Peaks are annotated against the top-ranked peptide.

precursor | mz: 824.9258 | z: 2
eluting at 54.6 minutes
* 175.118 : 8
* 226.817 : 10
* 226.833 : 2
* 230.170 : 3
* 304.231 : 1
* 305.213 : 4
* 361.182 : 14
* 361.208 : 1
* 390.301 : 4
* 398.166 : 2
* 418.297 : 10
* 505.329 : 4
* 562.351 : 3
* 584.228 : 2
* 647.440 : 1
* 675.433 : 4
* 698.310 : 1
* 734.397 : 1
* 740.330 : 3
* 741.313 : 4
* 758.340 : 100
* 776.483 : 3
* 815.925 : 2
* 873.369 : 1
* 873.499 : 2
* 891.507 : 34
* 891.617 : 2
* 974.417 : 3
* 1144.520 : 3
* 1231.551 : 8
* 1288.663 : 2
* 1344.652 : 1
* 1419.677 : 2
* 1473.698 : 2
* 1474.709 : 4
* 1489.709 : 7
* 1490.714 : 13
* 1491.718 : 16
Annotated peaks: 175.118 (y1), 305.213 (whole tag), 361.182 (y3), 390.301 (a1), 398.166 (int DPQG), 418.297 (b1), 505.329 (b2), 562.351 (b3), 584.228 (int PQGDAD), 647.440 (a4), 675.433 (b4), 740.330 (y7-H2O), 741.313 (y7-NH3), 758.340 (y7), 776.483 (b5), 815.925 (precursor-H2O²⁺), 873.369 (y8), 873.499 (b6-H2O), 891.507 (b6), 974.417 (y9), 1144.520 (y11), 1231.551 (y12), 1288.663 (b10)
Interpretation: (tmtpro)-ISGLTDPQGDADR, high
Molecular formula: C62[13C]7H114N18[15N]2O26
Theoretical neutral mass: 1647.8389 Da
Backbone bonds with an ion: 8 of 12
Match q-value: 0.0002
Measured neutral mass: 1647.837 Da
Order not shown by the fragments: P7-D10, A11-D12

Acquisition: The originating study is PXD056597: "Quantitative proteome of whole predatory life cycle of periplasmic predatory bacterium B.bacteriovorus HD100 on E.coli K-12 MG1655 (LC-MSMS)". Material from Bdellovibrio bacteriovorus HD100 was analysed. Protease: trypsin. Acquisition was done on Orbitrap Fusion Lumos.